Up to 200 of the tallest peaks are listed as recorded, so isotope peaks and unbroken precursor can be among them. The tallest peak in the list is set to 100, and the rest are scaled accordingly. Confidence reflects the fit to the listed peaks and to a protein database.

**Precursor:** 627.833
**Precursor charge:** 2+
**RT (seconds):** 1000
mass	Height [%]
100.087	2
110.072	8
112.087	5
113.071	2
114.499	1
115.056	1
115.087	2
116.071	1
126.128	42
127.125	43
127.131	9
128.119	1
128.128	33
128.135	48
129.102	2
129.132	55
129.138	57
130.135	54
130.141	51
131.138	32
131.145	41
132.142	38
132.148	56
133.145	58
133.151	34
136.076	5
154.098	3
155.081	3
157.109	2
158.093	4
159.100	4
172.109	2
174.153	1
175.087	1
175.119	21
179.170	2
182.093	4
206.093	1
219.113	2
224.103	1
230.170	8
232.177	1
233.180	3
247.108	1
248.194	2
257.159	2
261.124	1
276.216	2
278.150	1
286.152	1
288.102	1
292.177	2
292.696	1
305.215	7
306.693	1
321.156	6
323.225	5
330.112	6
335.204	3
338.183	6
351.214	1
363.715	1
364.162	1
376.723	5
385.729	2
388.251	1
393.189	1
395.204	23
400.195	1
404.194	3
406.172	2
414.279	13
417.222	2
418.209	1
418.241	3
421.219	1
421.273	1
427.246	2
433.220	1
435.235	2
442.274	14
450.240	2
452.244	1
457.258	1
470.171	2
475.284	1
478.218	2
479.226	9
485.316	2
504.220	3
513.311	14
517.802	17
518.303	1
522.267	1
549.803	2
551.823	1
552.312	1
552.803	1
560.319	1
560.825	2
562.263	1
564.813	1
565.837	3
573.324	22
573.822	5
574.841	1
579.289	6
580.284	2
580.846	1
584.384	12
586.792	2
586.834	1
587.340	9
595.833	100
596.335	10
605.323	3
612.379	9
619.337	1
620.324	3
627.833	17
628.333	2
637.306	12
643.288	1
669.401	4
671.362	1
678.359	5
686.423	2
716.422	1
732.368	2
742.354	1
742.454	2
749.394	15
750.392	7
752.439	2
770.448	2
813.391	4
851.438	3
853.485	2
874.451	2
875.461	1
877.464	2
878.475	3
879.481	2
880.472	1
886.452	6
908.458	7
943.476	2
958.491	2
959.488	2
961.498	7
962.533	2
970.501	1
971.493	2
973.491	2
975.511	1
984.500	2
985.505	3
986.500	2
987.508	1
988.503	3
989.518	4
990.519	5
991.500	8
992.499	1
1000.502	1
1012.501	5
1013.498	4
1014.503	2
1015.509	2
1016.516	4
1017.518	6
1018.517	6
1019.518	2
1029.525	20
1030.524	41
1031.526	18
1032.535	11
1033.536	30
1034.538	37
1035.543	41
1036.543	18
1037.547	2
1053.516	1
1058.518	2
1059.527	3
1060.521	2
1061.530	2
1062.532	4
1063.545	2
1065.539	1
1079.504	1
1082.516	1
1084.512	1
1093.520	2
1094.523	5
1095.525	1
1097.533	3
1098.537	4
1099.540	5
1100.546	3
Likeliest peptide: (tmtpro)-HAVGTM(ox)YR
Match probability: 0.99
Other contenders: n/a
Modifications: a TMTpro tag on the N-terminus and oxidation on M6; Molecular formula: C48[13C]7H88N14[15N]2O15S; Matched intensity: 62%; Cleavages seen: 7 of 7; Protein: Mitochondrial thiamine pyrophosphate carrier (SLC25A19, Q9HC21); Position in protein: 160-167; Species: Homo sapiens; Residues the ladder does not order: none
Annotation:
| m/z | ion |
|---|---|
| 110.072 | Imm-H |
| 112.087 | Imm-R-NH3 |
| 126.128 | reporter ion |
| 127.125 | reporter ion |
| 127.131 | reporter ion |
| 128.128 | reporter ion |
| 128.135 | reporter ion |
| 129.132 | reporter ion |
| 129.138 | reporter ion |
| 130.135 | reporter ion |
| 130.141 | reporter ion |
| 131.138 | reporter ion |
| 131.145 | reporter ion |
| 132.142 | reporter ion |
| 132.148 | reporter ion |
| 133.145 | reporter ion |
| 133.151 | reporter ion |
| 136.076 | Imm-Y |
| 157.109 | y1-H2O |
| 158.093 | y1-NH3 |
| 175.119 | y1 |
| 305.215 | cleaved tag |
| 321.156 | y2-NH3 |
| 335.204 | b4 2+ |
| 338.183 | y2 |
| 376.723 | b5-H2O 2+ |
| 385.729 | b5 2+ |
| 414.279 | a1 |
| 421.219 | y3-CH4SO |
| 442.274 | b1 |
| 450.240 | b6-H2O 2+ |
| 485.316 | a2 |
| 513.311 | b2 |
| 522.267 | y4-CH4SO |
| 579.289 | y5-CH4SO |
| 584.384 | a3 |
| 595.833 | prec-CH4SO 2+ |
| 596.335 | prec-CH4SO 2+ 13C |
| 612.379 | b3 |
| 627.833 | prec 2+ |
| 628.333 | prec 2+ 13C |
| 643.288 | y5 |
| 669.401 | b4 |
| 678.359 | y6-CH4SO |
| 742.354 | y6 |
| 742.454 | a5 |
| 749.394 | y7-CH4SO |
| 750.392 | y7-CH4SO 13C |
| 752.439 | b5-H2O |
| 770.448 | b5 |
| 813.391 | y7 |
| 853.485 | b6-CH4SO |
| 1062.532 | b7-H2O |
| 1063.545 | b7-H2O 13C |

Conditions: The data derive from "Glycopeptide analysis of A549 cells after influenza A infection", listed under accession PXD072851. Sample conditions: organism: Homo sapiens; influenza A virus; strain: A549; material: cells; fraction: F14. Proteins were subjected to digestion with trypsin. The fragments were produced by HCD.